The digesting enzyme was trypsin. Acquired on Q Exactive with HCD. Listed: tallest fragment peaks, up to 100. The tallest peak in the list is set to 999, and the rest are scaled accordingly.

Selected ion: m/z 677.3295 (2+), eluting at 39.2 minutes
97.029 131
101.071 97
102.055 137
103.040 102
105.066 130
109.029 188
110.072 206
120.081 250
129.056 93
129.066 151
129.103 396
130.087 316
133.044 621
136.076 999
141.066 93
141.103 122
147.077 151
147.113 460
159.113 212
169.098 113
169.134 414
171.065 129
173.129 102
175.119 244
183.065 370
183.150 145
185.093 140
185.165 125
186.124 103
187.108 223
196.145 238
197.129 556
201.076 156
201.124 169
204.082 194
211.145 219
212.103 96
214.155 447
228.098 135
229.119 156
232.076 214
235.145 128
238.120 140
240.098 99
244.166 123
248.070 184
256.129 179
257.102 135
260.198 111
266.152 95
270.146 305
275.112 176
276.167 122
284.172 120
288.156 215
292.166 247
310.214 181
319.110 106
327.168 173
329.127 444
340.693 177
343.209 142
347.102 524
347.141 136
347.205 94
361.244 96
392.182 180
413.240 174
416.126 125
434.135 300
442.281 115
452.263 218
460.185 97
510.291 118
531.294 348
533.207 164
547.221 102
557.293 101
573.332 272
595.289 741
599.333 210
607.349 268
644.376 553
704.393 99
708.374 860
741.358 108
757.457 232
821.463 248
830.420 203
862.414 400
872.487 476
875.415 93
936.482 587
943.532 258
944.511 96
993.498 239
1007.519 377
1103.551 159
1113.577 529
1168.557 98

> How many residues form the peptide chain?
Its length is 12 residues.

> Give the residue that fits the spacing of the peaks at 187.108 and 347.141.
Measured gap 160.033 versus residue mass 160.031: a match to cysteine (C) with carbamidomethylation.

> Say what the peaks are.
175.119 y1, 276.167 y2, 347.205 y3, 595.289 y5, 708.374 y6, 821.463 y7, 936.482 y8, 1007.519 y9, 187.108 b2, 347.141 b3, 533.207 b5, 531.294 y5-CH4SO, 644.376 y6-CH4SO, 757.457 y7-CH4SO, 872.487 y8-CH4SO, 1103.551 y10-CH4SO, 169.098 b2-H2O, 329.127 b3-H2O, 741.358 b7-H2O, 159.113 a2, 319.110 int. SC[+57.0215]A, 347.102 int. C[+57.0215]AD, 413.240 int. ADIL, 434.135 int. SC[+57.0215]AD, 460.185 int. C[+57.0215]ADI, 133.044 Imm-C(cam)

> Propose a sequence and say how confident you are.
#1 VSC[+57.0215]ADILTM[+15.9949]ATR [99%]